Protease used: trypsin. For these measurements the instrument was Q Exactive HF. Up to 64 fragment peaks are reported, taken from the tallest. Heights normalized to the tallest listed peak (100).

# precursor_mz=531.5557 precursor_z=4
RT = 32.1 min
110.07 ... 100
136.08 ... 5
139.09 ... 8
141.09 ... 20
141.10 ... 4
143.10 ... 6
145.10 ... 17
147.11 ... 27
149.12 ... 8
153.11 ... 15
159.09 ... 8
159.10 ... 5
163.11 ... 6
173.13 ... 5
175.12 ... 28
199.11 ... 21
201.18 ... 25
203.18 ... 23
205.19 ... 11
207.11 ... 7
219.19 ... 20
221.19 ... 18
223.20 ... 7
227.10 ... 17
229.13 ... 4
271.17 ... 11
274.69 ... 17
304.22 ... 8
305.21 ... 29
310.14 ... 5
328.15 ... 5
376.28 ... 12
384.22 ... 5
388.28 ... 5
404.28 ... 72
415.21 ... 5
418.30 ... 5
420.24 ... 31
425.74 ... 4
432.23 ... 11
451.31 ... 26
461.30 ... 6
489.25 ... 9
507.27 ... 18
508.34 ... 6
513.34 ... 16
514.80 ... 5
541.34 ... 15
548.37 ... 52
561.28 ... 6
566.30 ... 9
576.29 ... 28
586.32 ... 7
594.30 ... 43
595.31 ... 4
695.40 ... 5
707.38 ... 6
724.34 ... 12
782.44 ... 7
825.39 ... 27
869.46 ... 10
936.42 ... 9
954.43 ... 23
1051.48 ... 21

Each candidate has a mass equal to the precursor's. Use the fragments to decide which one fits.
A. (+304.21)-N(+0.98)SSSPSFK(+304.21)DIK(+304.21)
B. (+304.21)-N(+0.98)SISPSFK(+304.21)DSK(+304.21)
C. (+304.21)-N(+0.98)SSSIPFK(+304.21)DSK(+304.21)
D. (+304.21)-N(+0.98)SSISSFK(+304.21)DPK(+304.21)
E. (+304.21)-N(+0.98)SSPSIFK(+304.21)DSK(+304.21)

Choice D ((+304.21)-N(+0.98)SSISSFK(+304.21)DPK(+304.21)). Count the b and y ions that match: 4 for A, 4 for B, 4 for C, 7 for D and 4 for E.

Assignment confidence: 99%
Peak labels: 274.69 y2++, 305.21 intact tag, 420.24 b1, 451.31 y1, 489.25 b2-H2O, 507.27 b2, 548.37 y2, 566.30 a3, 576.29 b3-H2O, 594.30 b3, 707.38 b4